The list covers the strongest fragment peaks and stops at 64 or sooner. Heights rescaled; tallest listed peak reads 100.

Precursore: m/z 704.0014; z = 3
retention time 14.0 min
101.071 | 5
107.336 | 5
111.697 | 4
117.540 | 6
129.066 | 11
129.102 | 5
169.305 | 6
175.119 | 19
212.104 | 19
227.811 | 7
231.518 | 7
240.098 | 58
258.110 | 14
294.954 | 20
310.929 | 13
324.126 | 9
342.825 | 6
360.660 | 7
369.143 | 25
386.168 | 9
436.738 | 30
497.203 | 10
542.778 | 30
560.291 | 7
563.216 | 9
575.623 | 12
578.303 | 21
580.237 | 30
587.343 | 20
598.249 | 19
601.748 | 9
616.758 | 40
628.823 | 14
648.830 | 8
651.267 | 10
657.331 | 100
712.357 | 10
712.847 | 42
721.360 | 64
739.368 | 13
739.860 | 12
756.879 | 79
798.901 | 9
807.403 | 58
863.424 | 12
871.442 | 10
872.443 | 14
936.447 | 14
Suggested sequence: (-17.03)-QQEQTAQGTAPDAVDQQRR
Estimated probability: 99%
Molecular formula: C84H136N30O34 | Theoretical neutral mass: 2108.9835 Da | Precursor error: -0.5 ppm | Protein: Lipopolysaccharide-responsive and beige-like anchor protein (Lrba, Q9ESE1)
Ions assigned:
101.071 | 5 <immonium Q>
107.336 | 5 <unknown>
111.697 | 4 <unknown>
117.540 | 6 <unknown>
129.066 | 11 <unknown>
129.102 | 5 <unknown>
169.305 | 6 <unknown>
175.119 | 19 <y1+>
212.104 | 19 <a2+>
227.811 | 7 <unknown>
231.518 | 7 <unknown>
240.098 | 58 <b2+>
258.110 | 14 <internal-QE>
294.954 | 20 <unknown>
310.929 | 13 <unknown>
324.126 | 9 <unknown>
342.825 | 6 <unknown>
360.660 | 7 <unknown>
369.143 | 25 <b3+>
386.168 | 9 <internal-QEQ>
436.738 | 30 <y7++>
497.203 | 10 <b4+>
542.778 | 30 <y9++>
560.291 | 7 <unknown>
563.216 | 9 <unknown>
575.623 | 12 <unknown>
578.303 | 21 <y10++>
580.237 | 30 <b5-H2O+>
587.343 | 20 <y4+>
598.249 | 19 <b5+>
601.748 | 9 <unknown>
616.758 | 40 <unknown>
628.823 | 14 <y11++>
648.830 | 8 <y12-NH3++>
651.267 | 10 <b6-H2O+>
657.331 | 100 <y12++>
712.357 | 10 <y13-H2O++>
712.847 | 42 <y13-NH3++>
721.360 | 64 <y13++>
739.368 | 13 <unknown>
739.860 | 12 <unknown>
756.879 | 79 <y14++>
798.901 | 9 <y15-NH3++>
807.403 | 58 <y15++>
863.424 | 12 <unknown>
871.442 | 10 <y16++>
872.443 | 14 <unknown>
936.447 | 14 <unknown>

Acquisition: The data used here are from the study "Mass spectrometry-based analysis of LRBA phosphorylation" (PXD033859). Source species: Mus musculus. The sample: strain: HEK293T; extract: trypsin digest. Protease for the digest: trypsin. Recorded on Orbitrap Fusion Lumos.